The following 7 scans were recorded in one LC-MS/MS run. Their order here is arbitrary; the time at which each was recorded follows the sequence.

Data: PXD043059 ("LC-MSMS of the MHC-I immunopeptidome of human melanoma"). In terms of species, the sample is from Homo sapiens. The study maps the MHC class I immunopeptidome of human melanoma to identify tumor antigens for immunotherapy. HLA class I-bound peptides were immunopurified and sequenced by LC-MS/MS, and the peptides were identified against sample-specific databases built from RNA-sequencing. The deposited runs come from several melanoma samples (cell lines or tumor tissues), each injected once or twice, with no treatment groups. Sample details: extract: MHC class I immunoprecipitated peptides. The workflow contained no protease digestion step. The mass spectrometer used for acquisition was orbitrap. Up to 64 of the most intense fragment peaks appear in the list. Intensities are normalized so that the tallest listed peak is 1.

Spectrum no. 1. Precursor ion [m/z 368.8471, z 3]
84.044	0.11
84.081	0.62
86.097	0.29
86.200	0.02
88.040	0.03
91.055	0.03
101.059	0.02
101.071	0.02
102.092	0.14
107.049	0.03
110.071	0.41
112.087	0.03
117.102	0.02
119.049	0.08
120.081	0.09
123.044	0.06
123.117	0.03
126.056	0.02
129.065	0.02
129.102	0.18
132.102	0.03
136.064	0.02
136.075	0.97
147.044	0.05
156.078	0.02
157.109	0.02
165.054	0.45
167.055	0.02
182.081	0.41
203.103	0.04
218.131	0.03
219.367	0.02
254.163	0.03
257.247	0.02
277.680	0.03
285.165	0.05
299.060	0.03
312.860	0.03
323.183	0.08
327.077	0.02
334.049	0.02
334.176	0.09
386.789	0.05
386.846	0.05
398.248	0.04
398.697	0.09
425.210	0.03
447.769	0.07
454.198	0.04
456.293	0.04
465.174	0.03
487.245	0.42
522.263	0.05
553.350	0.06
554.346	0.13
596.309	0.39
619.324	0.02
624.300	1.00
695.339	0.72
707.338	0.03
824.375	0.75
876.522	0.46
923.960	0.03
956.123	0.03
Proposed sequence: RAMQHAEVY (confidence 99%)
Marked peaks: Imm-E-H2O at 84.04 | Imm-Q at 101.07 | Imm-H at 110.07 | Imm-R-NH3 at 112.09 | Imm-Y at 136.08 | y1 at 182.08 | b4 at 487.25 | a5 at 596.31 | b5 at 624.30 | b6 at 695.34 | b7 at 824.38
tR = 31.9 min

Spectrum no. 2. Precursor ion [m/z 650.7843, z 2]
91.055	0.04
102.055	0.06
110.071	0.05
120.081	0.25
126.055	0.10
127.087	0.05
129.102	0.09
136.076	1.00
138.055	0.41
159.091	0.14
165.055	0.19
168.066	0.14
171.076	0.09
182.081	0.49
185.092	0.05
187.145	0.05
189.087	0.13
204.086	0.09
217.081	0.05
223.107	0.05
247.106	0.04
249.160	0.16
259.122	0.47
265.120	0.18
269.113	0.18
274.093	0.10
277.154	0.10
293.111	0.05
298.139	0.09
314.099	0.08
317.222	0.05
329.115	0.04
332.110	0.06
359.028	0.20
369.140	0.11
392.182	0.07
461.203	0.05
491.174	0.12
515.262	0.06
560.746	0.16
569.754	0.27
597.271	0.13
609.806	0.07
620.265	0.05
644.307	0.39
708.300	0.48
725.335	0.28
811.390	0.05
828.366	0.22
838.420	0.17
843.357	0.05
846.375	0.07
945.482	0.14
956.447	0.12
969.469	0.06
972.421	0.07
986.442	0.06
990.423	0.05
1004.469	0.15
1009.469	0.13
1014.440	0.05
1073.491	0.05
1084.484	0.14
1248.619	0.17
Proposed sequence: ESDMIRNWSY (confidence 99%)
Marked peaks: a1 at 102.06 | Imm-Y at 136.08 | Imm-W at 159.09 | y1 at 182.08 | a2 at 189.09 | b2 at 217.08 | y2 at 269.11 | b3-H2O at 314.10 | b3 at 332.11 | y5-NH3 at 708.30 | y5 at 725.34 | b7-H2O at 828.37 | y6 at 838.42 | b7 at 846.38 | y7 at 969.47 | b8-H2O at 1014.44 | y8 at 1084.48
tR = 73.0 min

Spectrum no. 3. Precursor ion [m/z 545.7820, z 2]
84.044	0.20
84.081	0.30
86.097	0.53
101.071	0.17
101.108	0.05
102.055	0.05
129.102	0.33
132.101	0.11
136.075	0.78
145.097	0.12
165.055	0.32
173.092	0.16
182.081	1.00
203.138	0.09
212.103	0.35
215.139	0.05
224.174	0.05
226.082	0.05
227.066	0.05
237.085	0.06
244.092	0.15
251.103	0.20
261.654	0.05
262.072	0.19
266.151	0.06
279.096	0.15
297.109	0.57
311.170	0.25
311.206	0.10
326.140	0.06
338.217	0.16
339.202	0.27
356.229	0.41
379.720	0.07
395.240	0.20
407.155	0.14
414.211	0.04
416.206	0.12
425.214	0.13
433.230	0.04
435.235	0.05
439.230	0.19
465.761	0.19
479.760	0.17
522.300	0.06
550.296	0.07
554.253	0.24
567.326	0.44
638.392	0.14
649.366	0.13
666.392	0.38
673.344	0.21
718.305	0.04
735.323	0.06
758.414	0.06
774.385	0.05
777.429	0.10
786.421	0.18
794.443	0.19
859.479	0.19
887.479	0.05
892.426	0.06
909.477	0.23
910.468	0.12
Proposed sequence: KINPNVQDY (confidence 99%)
Marked peaks: Imm-Q-NH3 at 84.04 | Imm-K-NH3 at 84.08 | Imm-L/I at 86.10 | Imm-Q at 101.07 | a1 at 101.11 | Imm-Y at 136.08 | y1 at 182.08 | NP internal at 212.10 | b2-H2O at 224.17 | QD internal at 244.09 | y2-H2O at 279.10 | y2 at 297.11 | PNV internal at 311.17 | b3-H2O at 338.22 | b3-NH3 at 339.20 | b3 at 356.23 | y3-H2O at 407.16 | NPNV internal at 425.21 | INPN internal at 439.23 | b5-NH3 at 550.30 | PNVQD internal at 554.25 | b5 at 567.33 | b6-NH3 at 649.37 | b6 at 666.39 | y6-NH3 at 718.31 | y6 at 735.32 | b7-NH3 at 777.43 | b7 at 794.44 | b8 at 909.48
tR = 47.4 min

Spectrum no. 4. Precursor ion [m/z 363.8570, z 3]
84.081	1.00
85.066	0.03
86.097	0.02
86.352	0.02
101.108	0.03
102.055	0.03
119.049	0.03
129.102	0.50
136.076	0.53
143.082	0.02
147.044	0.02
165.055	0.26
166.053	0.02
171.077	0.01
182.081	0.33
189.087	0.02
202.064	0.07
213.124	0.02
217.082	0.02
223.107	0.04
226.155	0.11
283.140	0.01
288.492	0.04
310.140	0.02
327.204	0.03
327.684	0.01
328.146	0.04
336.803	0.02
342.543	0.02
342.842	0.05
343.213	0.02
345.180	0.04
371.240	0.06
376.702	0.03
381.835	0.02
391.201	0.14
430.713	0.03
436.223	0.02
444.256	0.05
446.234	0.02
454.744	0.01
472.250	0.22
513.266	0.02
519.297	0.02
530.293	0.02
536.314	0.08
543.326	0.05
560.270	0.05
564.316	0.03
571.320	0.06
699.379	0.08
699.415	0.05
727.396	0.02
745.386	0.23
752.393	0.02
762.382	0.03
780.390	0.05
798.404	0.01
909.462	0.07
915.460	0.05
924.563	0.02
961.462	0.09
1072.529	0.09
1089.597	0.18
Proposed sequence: KTDGKKSYY (confidence 99%)
Marked peaks: Imm-K-NH3 at 84.08 | a1 at 101.11 | Imm-Y at 136.08 | y1 at 182.08 | b2-NH3 at 213.12 | b3-NH3 at 328.15 | b3 at 345.18 | y7 2+ at 430.71 | b8-NH3 2+ at 446.23 | b8 2+ at 454.74 | b5-NH3 at 513.27 | b5 at 530.29 | y4 at 560.27 | y6 at 745.39 | y8 at 961.46
Probable co-eluting peptide: RVSEVKPKM[+15.9949] (3+), giving y1 at 166.05 | y3 at 391.20 | b4 at 472.25 | y4 at 519.30 | b5 at 571.32 | b6 at 699.42 | b8 at 924.56
tR = 16.8 min

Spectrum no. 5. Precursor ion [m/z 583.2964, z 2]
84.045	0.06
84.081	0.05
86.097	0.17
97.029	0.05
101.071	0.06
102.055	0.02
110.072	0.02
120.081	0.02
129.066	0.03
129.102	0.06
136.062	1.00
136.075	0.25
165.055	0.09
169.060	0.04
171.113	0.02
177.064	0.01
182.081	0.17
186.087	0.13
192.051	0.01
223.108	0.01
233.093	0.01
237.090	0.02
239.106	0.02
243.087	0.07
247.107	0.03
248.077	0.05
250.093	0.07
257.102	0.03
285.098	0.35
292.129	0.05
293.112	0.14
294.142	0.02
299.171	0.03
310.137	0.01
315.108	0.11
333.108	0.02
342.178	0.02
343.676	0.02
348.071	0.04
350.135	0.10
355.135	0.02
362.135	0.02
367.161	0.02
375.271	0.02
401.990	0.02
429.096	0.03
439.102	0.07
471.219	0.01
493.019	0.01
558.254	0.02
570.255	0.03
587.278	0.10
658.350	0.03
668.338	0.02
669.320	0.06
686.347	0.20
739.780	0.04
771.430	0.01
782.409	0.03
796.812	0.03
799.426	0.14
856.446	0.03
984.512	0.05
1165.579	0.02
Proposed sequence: KSENQVLGQY (confidence 99%)
Marked peaks: Imm-E-H2O at 84.05 | Imm-K-NH3 at 84.08 | Imm-L/I at 86.10 | Imm-Q at 101.07 | Imm-E at 102.06 | Imm-Y at 136.08 | y1 at 182.08 | y2-H2O at 292.13 | y2-NH3 at 293.11 | b5 2+ at 294.14 | LGQ internal at 299.17 | y2 at 310.14 | NQV internal at 342.18 | b6 2+ at 343.68 | y3-NH3 at 350.14 | y3 at 367.16 | ENQV internal at 471.22 | b5-NH3 at 570.26 | b5 at 587.28 | a6 at 658.35 | b6-H2O at 668.34 | b6-NH3 at 669.32 | b6 at 686.35 | a7 at 771.43 | b7-NH3 at 782.41 | b7 at 799.43 | b8 at 856.45 | b9 at 984.51 | precursor at 1165.58
tR = 50.6 min

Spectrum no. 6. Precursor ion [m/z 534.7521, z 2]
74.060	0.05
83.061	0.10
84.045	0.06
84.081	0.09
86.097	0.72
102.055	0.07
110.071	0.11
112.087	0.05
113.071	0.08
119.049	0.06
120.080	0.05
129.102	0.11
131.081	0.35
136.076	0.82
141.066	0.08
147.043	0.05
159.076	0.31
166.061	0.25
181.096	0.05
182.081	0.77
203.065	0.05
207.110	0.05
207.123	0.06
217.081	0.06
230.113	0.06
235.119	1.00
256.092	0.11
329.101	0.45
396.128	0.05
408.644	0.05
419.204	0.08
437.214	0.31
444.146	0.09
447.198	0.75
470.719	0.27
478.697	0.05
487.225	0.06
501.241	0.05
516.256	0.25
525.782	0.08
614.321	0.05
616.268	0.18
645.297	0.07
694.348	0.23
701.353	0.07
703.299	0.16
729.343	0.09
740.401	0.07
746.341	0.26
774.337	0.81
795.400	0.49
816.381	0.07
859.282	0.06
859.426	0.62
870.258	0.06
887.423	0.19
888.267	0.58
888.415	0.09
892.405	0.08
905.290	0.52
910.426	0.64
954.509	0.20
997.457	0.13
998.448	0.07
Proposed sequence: ASDTNREIY (confidence 99%)
Marked peaks: Imm-T at 74.06 | Imm-E-H2O at 84.05 | Imm-L/I at 86.10 | Imm-E at 102.06 | Imm-R-NH3 at 112.09 | a2 at 131.08 | Imm-Y at 136.08 | b2-H2O at 141.07 | b2 at 159.08 | y1 at 182.08 | SD internal at 203.07 | DT internal at 217.08 | b3-H2O at 256.09 | y7-NH3 2+ at 447.20 | DTNR internal at 487.23 | TNRE internal at 501.24 | b6 at 645.30 | y5 at 694.35 | a7 at 746.34 | b7 at 774.34 | y6 at 795.40 | a8 at 859.43 | b8 at 887.42 | y7 at 910.43 | y8 at 997.46
tR = 37.8 min

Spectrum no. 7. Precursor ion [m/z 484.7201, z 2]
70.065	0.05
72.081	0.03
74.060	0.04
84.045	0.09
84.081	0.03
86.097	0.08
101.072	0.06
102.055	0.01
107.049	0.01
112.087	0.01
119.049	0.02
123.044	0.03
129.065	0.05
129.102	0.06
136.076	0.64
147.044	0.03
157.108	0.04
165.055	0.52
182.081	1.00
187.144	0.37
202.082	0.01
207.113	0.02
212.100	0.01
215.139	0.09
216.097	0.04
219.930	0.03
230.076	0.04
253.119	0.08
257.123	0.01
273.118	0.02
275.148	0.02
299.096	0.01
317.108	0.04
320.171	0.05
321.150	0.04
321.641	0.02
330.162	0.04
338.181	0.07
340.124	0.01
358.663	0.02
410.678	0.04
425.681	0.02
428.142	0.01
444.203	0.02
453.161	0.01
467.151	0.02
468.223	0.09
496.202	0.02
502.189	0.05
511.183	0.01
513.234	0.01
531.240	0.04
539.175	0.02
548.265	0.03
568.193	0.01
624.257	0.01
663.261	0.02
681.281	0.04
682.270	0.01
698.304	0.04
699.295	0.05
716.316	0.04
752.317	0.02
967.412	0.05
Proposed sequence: TIDNSQGAY (confidence 99%)
Marked peaks: a1 at 74.06 | Imm-Q-NH3 at 84.05 | Imm-L/I at 86.10 | Imm-Q at 101.07 | GA internal at 129.07 | Imm-Y at 136.08 | y1 at 182.08 | a2 at 187.14 | NS internal at 202.08 | b2 at 215.14 | SQ internal at 216.10 | DN internal at 230.08 | y2 at 253.12 | QGA internal at 257.12 | SQG internal at 273.12 | DNS-H2O internal at 299.10 | DNS internal at 317.11 | b3 at 330.16 | b4 at 444.20 | b5-H2O at 513.23 | b5 at 531.24 | b7-H2O at 698.30 | b7-NH3 at 699.30 | b7 at 716.32
tR = 39.4 min